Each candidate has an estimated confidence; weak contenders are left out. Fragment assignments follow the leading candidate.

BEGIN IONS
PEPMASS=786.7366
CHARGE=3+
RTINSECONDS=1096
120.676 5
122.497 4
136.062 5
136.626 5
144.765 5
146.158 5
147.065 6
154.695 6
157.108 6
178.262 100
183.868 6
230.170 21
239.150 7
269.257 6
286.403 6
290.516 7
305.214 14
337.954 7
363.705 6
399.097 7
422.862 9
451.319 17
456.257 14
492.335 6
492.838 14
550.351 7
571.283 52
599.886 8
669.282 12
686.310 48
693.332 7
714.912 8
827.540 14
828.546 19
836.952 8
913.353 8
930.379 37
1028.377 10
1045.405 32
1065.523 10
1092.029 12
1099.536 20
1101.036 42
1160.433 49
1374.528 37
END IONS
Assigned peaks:
mz,ion
571.28,b5
1160.43,b10
686.31,b6
1374.53,b12
930.38,b8
1045.41,b9
451.32,y1
305.21,cleaved tag
456.26,b4
492.84,y3 2+
669.28,b6-NH3
1028.38,b9-NH3
714.91,y7 2+
913.35,b8-NH3
836.95,y9 2+
599.89,y5 2+
550.35,y4 2+
239.15,b2-NH3
Candidates, best first:
* RVAEDDEDDDVDTK(tmtpro)K(tmtpro) | 99%
PTMs: a TMTpro tag on K14 and a TMTpro tag on K15 | Calculated monoisotopic mass: 2357.1844 Da | Precursor error: +1.5 ppm | Bond coverage: 9 of 14 | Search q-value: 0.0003 | Observed mass: 2357.188 Da

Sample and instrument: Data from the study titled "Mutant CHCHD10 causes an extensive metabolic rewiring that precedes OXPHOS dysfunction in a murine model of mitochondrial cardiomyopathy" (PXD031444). The sample was taken from Mus musculus. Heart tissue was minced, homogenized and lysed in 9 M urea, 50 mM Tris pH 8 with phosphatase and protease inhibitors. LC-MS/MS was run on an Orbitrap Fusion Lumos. Sample conditions: material: heart. Digestion enzyme: trypsin. Acquisition details: instrument Orbitrap Fusion Lumos, fragmentation HCD.